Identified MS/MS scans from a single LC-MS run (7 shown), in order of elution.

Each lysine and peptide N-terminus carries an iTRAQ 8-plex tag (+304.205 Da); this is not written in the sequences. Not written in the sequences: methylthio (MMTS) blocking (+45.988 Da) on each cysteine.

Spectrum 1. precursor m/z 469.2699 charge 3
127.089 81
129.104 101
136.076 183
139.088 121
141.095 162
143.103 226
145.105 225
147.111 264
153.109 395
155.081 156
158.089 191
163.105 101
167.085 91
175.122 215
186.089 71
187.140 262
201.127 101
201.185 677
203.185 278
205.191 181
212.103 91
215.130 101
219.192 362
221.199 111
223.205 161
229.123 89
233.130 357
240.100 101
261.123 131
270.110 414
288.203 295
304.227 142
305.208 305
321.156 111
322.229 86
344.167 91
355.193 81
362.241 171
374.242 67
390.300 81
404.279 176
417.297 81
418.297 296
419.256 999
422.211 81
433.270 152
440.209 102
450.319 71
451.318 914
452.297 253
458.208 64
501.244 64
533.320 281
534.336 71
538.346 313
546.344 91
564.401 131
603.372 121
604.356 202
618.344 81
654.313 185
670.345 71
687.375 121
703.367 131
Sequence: IDAVNAETIR - 0.90
Peaks accounted for:
127.089 81 "unknown"
129.104 101 "unknown"
136.076 183 "unknown"
139.088 121 "unknown"
141.095 162 "unknown"
143.103 226 "unknown"
145.105 225 "unknown"
147.111 264 "unknown"
153.109 395 "unknown"
155.081 156 "unknown"
158.089 191 "unknown"
163.105 101 "unknown"
167.085 91 "unknown"
175.122 215 "y1"
186.089 71 "unknown"
187.140 262 "unknown"
201.127 101 "unknown"
201.185 677 "unknown"
203.185 278 "unknown"
205.191 181 "unknown"
212.103 91 "unknown"
215.130 101 "unknown"
219.192 362 "unknown"
221.199 111 "unknown"
223.205 161 "unknown"
229.123 89 "unknown"
233.130 357 "unknown"
240.100 101 "unknown"
261.123 131 "unknown"
270.110 414 "unknown"
288.203 295 "y2"
304.227 142 "unknown"
305.208 305 "unknown"
321.156 111 "unknown"
322.229 86 "unknown"
344.167 91 "unknown"
355.193 81 "unknown"
362.241 171 "unknown"
374.242 67 "unknown"
390.300 81 "a1"
404.279 176 "unknown"
417.297 81 "unknown"
418.297 296 "b1"
419.256 999 "unknown"
422.211 81 "unknown"
433.270 152 "unknown"
440.209 102 "unknown"
450.319 71 "unknown"
451.318 914 "unknown"
452.297 253 "unknown"
458.208 64 "unknown"
501.244 64 "unknown"
533.320 281 "b2"
534.336 71 "unknown"
538.346 313 "unknown"
546.344 91 "unknown"
564.401 131 "unknown"
603.372 121 "unknown"
604.356 202 "b3"
618.344 81 "unknown"
654.313 185 "unknown"
670.345 71 "unknown"
687.375 121 "unknown"
703.367 131 "y6"

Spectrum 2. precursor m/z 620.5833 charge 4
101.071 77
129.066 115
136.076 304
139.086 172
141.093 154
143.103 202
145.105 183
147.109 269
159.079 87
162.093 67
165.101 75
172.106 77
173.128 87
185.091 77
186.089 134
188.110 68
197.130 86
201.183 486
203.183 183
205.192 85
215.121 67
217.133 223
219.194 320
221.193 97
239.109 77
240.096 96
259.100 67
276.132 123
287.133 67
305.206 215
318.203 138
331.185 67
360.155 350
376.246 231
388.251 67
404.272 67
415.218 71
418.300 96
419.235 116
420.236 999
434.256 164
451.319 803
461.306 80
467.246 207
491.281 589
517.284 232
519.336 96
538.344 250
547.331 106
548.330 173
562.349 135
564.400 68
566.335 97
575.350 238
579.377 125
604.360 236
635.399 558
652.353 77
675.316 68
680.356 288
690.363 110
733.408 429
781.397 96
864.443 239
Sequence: DPYTGQQISLFQAM(ox)QK - 0.90
Peaks accounted for:
101.071 77 "Imm-Q"
129.066 115 "unknown"
136.076 304 "Imm-Y"
139.086 172 "unknown"
141.093 154 "unknown"
143.103 202 "unknown"
145.105 183 "unknown"
147.109 269 "unknown"
159.079 87 "unknown"
162.093 67 "unknown"
165.101 75 "unknown"
172.106 77 "unknown"
173.128 87 "unknown"
185.091 77 "unknown"
186.089 134 "unknown"
188.110 68 "unknown"
197.130 86 "unknown"
201.183 486 "unknown"
203.183 183 "unknown"
205.192 85 "unknown"
215.121 67 "unknown"
217.133 223 "unknown"
219.194 320 "unknown"
221.193 97 "unknown"
239.109 77 "unknown"
240.096 96 "unknown"
259.100 67 "unknown"
276.132 123 "unknown"
287.133 67 "TGQ internal"
305.206 215 "unknown"
318.203 138 "unknown"
331.185 67 "unknown"
360.155 350 "unknown"
376.246 231 "unknown"
388.251 67 "unknown"
404.272 67 "unknown"
415.218 71 "unknown"
418.300 96 "unknown"
419.235 116 "unknown"
420.236 999 "b1"
434.256 164 "unknown"
451.319 803 "y1"
461.306 80 "unknown"
467.246 207 "unknown"
491.281 589 "unknown"
517.284 232 "b2"
519.336 96 "unknown"
538.344 250 "unknown"
547.331 106 "unknown"
548.330 173 "unknown"
562.349 135 "y2-NH3"
564.400 68 "unknown"
566.335 97 "unknown"
575.350 238 "unknown"
579.377 125 "y2"
604.360 236 "unknown"
635.399 558 "unknown"
652.353 77 "a3"
675.316 68 "unknown"
680.356 288 "b3"
690.363 110 "unknown"
733.408 429 "unknown"
781.397 96 "b4"
864.443 239 "unknown"

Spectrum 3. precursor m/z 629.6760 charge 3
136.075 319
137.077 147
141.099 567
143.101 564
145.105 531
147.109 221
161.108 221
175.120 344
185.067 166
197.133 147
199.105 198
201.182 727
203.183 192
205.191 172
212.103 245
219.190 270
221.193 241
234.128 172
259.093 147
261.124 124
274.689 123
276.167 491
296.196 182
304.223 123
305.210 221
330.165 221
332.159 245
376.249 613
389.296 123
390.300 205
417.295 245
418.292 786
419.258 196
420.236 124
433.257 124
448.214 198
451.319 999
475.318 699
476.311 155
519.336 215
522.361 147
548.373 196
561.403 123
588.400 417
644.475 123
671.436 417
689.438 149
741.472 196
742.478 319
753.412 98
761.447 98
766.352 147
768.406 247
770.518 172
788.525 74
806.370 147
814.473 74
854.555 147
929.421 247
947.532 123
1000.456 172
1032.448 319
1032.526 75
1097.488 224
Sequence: IPNLLPEGSVDGDTR - 0.99
Peaks accounted for:
136.075 319 "unknown"
137.077 147 "unknown"
141.099 567 "unknown"
143.101 564 "unknown"
145.105 531 "unknown"
147.109 221 "unknown"
161.108 221 "unknown"
175.120 344 "y1"
185.067 166 "unknown"
197.133 147 "unknown"
199.105 198 "unknown"
201.182 727 "unknown"
203.183 192 "unknown"
205.191 172 "unknown"
212.103 245 "unknown"
219.190 270 "unknown"
221.193 241 "unknown"
234.128 172 "unknown"
259.093 147 "unknown"
261.124 124 "unknown"
274.689 123 "unknown"
276.167 491 "y2"
296.196 182 "unknown"
304.223 123 "unknown"
305.210 221 "unknown"
330.165 221 "unknown"
332.159 245 "unknown"
376.249 613 "unknown"
389.296 123 "unknown"
390.300 205 "a1"
417.295 245 "unknown"
418.292 786 "b1"
419.258 196 "unknown"
420.236 124 "unknown"
433.257 124 "unknown"
448.214 198 "y4"
451.319 999 "unknown"
475.318 699 "unknown"
476.311 155 "unknown"
519.336 215 "unknown"
522.361 147 "unknown"
548.373 196 "unknown"
561.403 123 "unknown"
588.400 417 "unknown"
644.475 123 "unknown"
671.436 417 "unknown"
689.438 149 "unknown"
741.472 196 "unknown"
742.478 319 "b4"
753.412 98 "unknown"
761.447 98 "unknown"
766.352 147 "unknown"
768.406 247 "unknown"
770.518 172 "unknown"
788.525 74 "unknown"
806.370 147 "y8"
814.473 74 "unknown"
854.555 147 "unknown"
929.421 247 "unknown"
947.532 123 "unknown"
1000.456 172 "unknown"
1032.448 319 "y10"
1032.526 75 "unknown"
1097.488 224 "unknown"

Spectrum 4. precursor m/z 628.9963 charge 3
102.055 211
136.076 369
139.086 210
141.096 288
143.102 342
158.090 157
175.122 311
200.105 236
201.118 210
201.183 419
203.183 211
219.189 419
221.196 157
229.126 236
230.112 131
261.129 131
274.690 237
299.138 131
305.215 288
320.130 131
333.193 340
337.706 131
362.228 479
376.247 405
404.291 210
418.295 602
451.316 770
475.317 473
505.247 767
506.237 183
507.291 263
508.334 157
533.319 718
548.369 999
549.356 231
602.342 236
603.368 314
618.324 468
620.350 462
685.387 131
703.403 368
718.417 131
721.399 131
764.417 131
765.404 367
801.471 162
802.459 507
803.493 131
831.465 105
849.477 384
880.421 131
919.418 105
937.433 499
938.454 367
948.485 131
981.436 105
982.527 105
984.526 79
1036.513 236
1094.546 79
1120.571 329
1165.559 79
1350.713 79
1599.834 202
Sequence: LDSTQVGDFLGDSAR - 0.90
Peaks accounted for:
102.055 211 "unknown"
136.076 369 "unknown"
139.086 210 "unknown"
141.096 288 "unknown"
143.102 342 "unknown"
158.090 157 "y1-NH3"
175.122 311 "y1"
200.105 236 "unknown"
201.118 210 "unknown"
201.183 419 "unknown"
203.183 211 "unknown"
219.189 419 "unknown"
221.196 157 "unknown"
229.126 236 "y2-NH3"
230.112 131 "unknown"
261.129 131 "unknown"
274.690 237 "unknown"
299.138 131 "unknown"
305.215 288 "intact tag"
320.130 131 "unknown"
333.193 340 "y3"
337.706 131 "unknown"
362.228 479 "unknown"
376.247 405 "unknown"
404.291 210 "unknown"
418.295 602 "b1"
451.316 770 "unknown"
475.317 473 "unknown"
505.247 767 "y5"
506.237 183 "unknown"
507.291 263 "unknown"
508.334 157 "unknown"
533.319 718 "b2"
548.369 999 "unknown"
549.356 231 "unknown"
602.342 236 "b3-H2O"
603.368 314 "unknown"
618.324 468 "y6"
620.350 462 "b3"
685.387 131 "unknown"
703.403 368 "b4-H2O"
718.417 131 "unknown"
721.399 131 "b4"
764.417 131 "unknown"
765.404 367 "y7"
801.471 162 "unknown"
802.459 507 "unknown"
803.493 131 "unknown"
831.465 105 "b5-H2O"
849.477 384 "b5"
880.421 131 "y8"
919.418 105 "y9-H2O"
937.433 499 "y9"
938.454 367 "unknown"
948.485 131 "unknown"
981.436 105 "unknown"
982.527 105 "unknown"
984.526 79 "unknown"
1036.513 236 "y10"
1094.546 79 "unknown"
1120.571 329 "b8"
1165.559 79 "unknown"
1350.713 79 "unknown"
1599.834 202 "unknown"

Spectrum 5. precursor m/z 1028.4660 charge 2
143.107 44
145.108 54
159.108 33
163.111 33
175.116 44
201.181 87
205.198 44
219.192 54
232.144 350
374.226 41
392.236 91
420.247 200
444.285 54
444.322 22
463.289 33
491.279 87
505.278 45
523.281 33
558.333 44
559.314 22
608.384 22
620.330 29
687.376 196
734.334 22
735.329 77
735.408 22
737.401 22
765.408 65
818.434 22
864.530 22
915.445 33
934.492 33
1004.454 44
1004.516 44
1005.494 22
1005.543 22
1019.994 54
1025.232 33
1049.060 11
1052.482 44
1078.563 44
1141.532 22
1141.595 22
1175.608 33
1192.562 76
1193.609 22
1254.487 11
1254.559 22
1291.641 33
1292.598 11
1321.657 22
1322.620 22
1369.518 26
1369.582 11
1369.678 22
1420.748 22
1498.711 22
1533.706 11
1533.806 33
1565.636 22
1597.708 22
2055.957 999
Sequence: DAEDAMDAMDGAVLDGR - 0.90
Peaks accounted for:
143.107 44 "unknown"
145.108 54 "unknown"
159.108 33 "unknown"
163.111 33 "unknown"
175.116 44 "y1"
201.181 87 "unknown"
205.198 44 "unknown"
219.192 54 "unknown"
232.144 350 "y2"
374.226 41 "unknown"
392.236 91 "unknown"
420.247 200 "b1"
444.285 54 "unknown"
444.322 22 "unknown"
463.289 33 "a2"
491.279 87 "b2"
505.278 45 "unknown"
523.281 33 "unknown"
558.333 44 "unknown"
559.314 22 "y5"
608.384 22 "unknown"
620.330 29 "b3"
687.376 196 "y7"
734.334 22 "unknown"
735.329 77 "unknown"
735.408 22 "unknown"
737.401 22 "unknown"
765.408 65 "unknown"
818.434 22 "unknown"
864.530 22 "unknown"
915.445 33 "y9-H2O"
934.492 33 "unknown"
1004.454 44 "unknown"
1004.516 44 "unknown"
1005.494 22 "unknown"
1005.543 22 "unknown"
1019.994 54 "unknown"
1025.232 33 "unknown"
1049.060 11 "unknown"
1052.482 44 "unknown"
1078.563 44 "unknown"
1141.532 22 "unknown"
1141.595 22 "unknown"
1175.608 33 "unknown"
1192.562 76 "unknown"
1193.609 22 "unknown"
1254.487 11 "unknown"
1254.559 22 "unknown"
1291.641 33 "unknown"
1292.598 11 "unknown"
1321.657 22 "unknown"
1322.620 22 "unknown"
1369.518 26 "unknown"
1369.582 11 "b10"
1369.678 22 "unknown"
1420.748 22 "unknown"
1498.711 22 "unknown"
1533.706 11 "unknown"
1533.806 33 "unknown"
1565.636 22 "y15"
1597.708 22 "unknown"
2055.957 999 "unknown"

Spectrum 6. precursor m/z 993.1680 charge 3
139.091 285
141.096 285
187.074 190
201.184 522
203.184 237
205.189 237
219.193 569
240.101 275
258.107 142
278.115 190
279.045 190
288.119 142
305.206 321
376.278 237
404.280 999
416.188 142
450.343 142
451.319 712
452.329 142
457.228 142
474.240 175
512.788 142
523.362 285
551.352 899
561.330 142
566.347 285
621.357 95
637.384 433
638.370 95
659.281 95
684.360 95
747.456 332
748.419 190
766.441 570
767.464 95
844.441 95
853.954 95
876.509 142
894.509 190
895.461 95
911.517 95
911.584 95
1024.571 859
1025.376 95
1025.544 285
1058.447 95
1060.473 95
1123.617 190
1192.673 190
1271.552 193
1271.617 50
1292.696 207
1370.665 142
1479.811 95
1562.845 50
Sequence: VFPVYNPATGEQVCEVQEADK - 0.90
Peaks accounted for:
139.091 285 "unknown"
141.096 285 "unknown"
187.074 190 "unknown"
201.184 522 "unknown"
203.184 237 "unknown"
205.189 237 "unknown"
219.193 569 "unknown"
240.101 275 "unknown"
258.107 142 "unknown"
278.115 190 "unknown"
279.045 190 "unknown"
288.119 142 "TGE internal"
305.206 321 "unknown"
376.278 237 "unknown"
404.280 999 "b1"
416.188 142 "unknown"
450.343 142 "unknown"
451.319 712 "y1"
452.329 142 "unknown"
457.228 142 "unknown"
474.240 175 "unknown"
512.788 142 "unknown"
523.362 285 "a2"
551.352 899 "b2"
561.330 142 "unknown"
566.347 285 "y2"
621.357 95 "unknown"
637.384 433 "y3"
638.370 95 "unknown"
659.281 95 "unknown"
684.360 95 "unknown"
747.456 332 "unknown"
748.419 190 "y4-H2O"
766.441 570 "unknown"
767.464 95 "unknown"
844.441 95 "unknown"
853.954 95 "unknown"
876.509 142 "unknown"
894.509 190 "unknown"
895.461 95 "unknown"
911.517 95 "unknown"
911.584 95 "unknown"
1024.571 859 "b6"
1025.376 95 "unknown"
1025.544 285 "unknown"
1058.447 95 "unknown"
1060.473 95 "unknown"
1123.617 190 "unknown"
1192.673 190 "b8"
1271.552 193 "unknown"
1271.617 50 "unknown"
1292.696 207 "unknown"
1370.665 142 "y9"
1479.811 95 "unknown"
1562.845 50 "unknown"

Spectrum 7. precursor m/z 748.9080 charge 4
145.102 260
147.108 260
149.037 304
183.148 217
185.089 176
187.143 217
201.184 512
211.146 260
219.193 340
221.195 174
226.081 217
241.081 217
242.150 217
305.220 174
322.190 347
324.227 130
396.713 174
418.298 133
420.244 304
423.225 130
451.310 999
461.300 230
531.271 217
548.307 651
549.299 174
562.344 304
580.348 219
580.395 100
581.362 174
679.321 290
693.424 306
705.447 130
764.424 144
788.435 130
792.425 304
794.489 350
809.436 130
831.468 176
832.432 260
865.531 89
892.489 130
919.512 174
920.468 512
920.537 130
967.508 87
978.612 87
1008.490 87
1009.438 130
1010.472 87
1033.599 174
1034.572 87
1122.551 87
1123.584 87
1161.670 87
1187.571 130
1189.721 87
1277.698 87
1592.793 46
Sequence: DQMLQIQNSTEPDPLLATLEK - 0.90
Peaks accounted for:
145.102 260 "unknown"
147.108 260 "unknown"
149.037 304 "unknown"
183.148 217 "unknown"
185.089 176 "unknown"
187.143 217 "unknown"
201.184 512 "unknown"
211.146 260 "unknown"
219.193 340 "unknown"
221.195 174 "unknown"
226.081 217 "unknown"
241.081 217 "unknown"
242.150 217 "unknown"
305.220 174 "unknown"
322.190 347 "unknown"
324.227 130 "PLL internal"
396.713 174 "unknown"
418.298 133 "unknown"
420.244 304 "b1"
423.225 130 "PDPL internal"
451.310 999 "y1"
461.300 230 "unknown"
531.271 217 "b2-NH3"
548.307 651 "b2"
549.299 174 "unknown"
562.344 304 "y2-H2O"
580.348 219 "unknown"
580.395 100 "unknown"
581.362 174 "unknown"
679.321 290 "unknown"
693.424 306 "unknown"
705.447 130 "unknown"
764.424 144 "a4"
788.435 130 "unknown"
792.425 304 "b4"
794.489 350 "y4"
809.436 130 "unknown"
831.468 176 "unknown"
832.432 260 "unknown"
865.531 89 "y5"
892.489 130 "a5"
919.512 174 "unknown"
920.468 512 "b5"
920.537 130 "unknown"
967.508 87 "unknown"
978.612 87 "y6"
1008.490 87 "unknown"
1009.438 130 "unknown"
1010.472 87 "unknown"
1033.599 174 "unknown"
1034.572 87 "unknown"
1122.551 87 "unknown"
1123.584 87 "unknown"
1161.670 87 "unknown"
1187.571 130 "unknown"
1189.721 87 "unknown"
1277.698 87 "unknown"
1592.793 46 "b11"

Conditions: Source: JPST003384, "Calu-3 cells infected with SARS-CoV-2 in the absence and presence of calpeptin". The sample material stems from Homo sapiens. Conditions of this sample: strain: Calu-3; material: cells. Digestion was done with trypsin. Instrument: TripleTOF 5600.